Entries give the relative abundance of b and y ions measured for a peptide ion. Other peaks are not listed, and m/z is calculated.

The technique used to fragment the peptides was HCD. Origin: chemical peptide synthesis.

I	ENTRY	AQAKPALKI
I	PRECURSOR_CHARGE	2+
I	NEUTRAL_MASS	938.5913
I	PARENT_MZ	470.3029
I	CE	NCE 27
m/z	相対強度	帰属
132.102	109	y1
200.103	1000	b2
260.197	461	y2
271.140	290	b3
284.166	7	b6++
335.237	7	y6++
340.708	8	b7++
370.755	51	y7++
373.281	58	y3
399.235	51	b4
404.756	214	b8++
434.784	165	y8++
444.318	9	y4
496.288	13	b5
541.371	645	y5
567.325	114	b6
669.466	192	y6
680.409	852	b7
740.503	833	y7
808.504	93	b8
868.561	13	y8

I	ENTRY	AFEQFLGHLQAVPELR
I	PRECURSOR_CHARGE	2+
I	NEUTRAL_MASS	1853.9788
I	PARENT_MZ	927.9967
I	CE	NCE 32
m/z	相対強度	帰属
175.119	156	y1
219.113	210	b2
288.203	427	y2
348.155	141	b3
417.246	23	y3
476.214	169	b4
514.298	1000	y4
531.806	96	y9++
560.317	66	y10++
613.367	179	y5
616.859	72	y11++
623.282	151	b5
684.404	243	y6
690.393	95	y12++
736.366	39	b6
754.423	66	y13++
793.388	36	b7
812.462	376	y7
818.944	101	y14++
892.478	43	y15++
925.547	400	y8
930.447	178	b8
1043.531	113	b9
1062.605	262	y9
1119.627	717	y10
1171.589	100	b10
1232.711	309	y11
1242.627	137	b11
1341.695	179	b12
1379.779	169	y12
1507.838	41	y13
1567.790	31	b14
1636.881	22	y14
1680.874	7	b15

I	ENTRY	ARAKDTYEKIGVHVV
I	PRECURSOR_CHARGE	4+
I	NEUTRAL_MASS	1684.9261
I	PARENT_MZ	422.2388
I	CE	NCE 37
m/z	相対強度	帰属
118.086	482	y1
217.155	250	y2
228.146	627	b2
271.656	554	b5++
299.183	290	b3
322.180	223	b6++
354.214	621	y3
403.711	97	b7++
427.278	572	b4
453.282	47	y4
468.233	119	b8++
490.600	96	b13+++
510.303	551	y5
532.280	175	b9++
542.305	1000	b5
588.822	73	b10++
617.333	319	b11++
623.388	155	y6
643.352	277	b6
666.867	50	b12++
694.383	65	y12++
735.397	91	b13++
751.482	48	y7
806.416	187	b7
935.458	457	b8
1063.553	51	b9

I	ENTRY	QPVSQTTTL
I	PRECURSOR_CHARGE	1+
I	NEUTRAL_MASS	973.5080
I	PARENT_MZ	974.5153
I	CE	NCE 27
m/z	相対強度	帰属
325.187	1000	b3
412.219	529	b4
540.278	521	b5
563.304	344	y5
641.325	542	b6
742.373	496	b7
843.421	370	b8
846.457	299	y8

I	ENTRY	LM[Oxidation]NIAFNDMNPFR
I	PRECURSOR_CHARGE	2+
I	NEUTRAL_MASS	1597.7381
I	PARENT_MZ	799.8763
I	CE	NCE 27
m/z	相対強度	帰属
175.119	63	y1
261.127	338	b2
375.170	430	b3
419.240	199	y3
488.254	192	b4
533.283	76	y4
559.291	29	b5
664.324	120	y5
706.359	29	b6
779.350	68	y6
893.393	225	y7
1040.462	450	y8
1111.499	1000	y9
1224.583	117	y10
1338.626	438	y11

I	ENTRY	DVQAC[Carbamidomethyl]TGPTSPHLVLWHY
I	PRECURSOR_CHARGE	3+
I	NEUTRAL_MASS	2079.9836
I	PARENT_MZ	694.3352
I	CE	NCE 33
m/z	相対強度	帰属
182.081	1000	y1
215.103	450	b2
319.140	662	y2
343.161	438	b3
414.198	153	b4
484.261	87	y7++
505.219	152	y3
532.787	143	y8++
576.303	78	y9++
618.303	129	y4
675.354	148	y11++
703.864	250	y12++
754.388	167	y13++
830.456	53	y6
834.404	146	y14++
1064.568	182	y8